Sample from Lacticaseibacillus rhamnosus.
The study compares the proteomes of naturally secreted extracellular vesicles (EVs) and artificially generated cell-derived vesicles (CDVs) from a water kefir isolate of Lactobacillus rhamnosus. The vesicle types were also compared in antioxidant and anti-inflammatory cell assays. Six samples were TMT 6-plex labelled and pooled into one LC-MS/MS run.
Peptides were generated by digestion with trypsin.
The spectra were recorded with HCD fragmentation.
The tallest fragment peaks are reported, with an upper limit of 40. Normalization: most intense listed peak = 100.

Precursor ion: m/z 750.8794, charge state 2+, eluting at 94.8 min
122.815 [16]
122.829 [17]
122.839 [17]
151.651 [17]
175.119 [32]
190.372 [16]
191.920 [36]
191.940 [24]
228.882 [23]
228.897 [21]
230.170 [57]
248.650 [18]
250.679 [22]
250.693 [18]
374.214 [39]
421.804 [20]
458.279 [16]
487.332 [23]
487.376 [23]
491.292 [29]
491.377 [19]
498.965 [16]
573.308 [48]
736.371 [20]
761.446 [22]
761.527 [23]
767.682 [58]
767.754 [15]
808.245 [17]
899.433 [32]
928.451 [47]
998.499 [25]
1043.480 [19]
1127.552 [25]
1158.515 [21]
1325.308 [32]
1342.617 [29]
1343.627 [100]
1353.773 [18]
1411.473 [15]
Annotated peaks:
175.119: y1 +R
374.214: y4 +AAG
928.451: y8
1043.480: y9 +D
1158.515: y10 +D
458.279: b2 +[TMT6plex]-LD
573.308: b3 +D
736.371: b4 +Y
899.433: b5 +Y
998.499: b6 +V
1127.552: b7 +E
230.170: tag ion
Likeliest peptide: [TMT6plex]-LDDYYVEAAGR (prob. 0.99)
Modified residues: a TMT 6/10/11-plex tag on the N-terminus
Formula: C64[13C]4H102N15[15N]O22
Calculated monoisotopic mass: 1499.7459 Da
Explained intensity: 35%
Bond coverage: 8 of 10
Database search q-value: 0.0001
Stretches of unproven order: A8-G10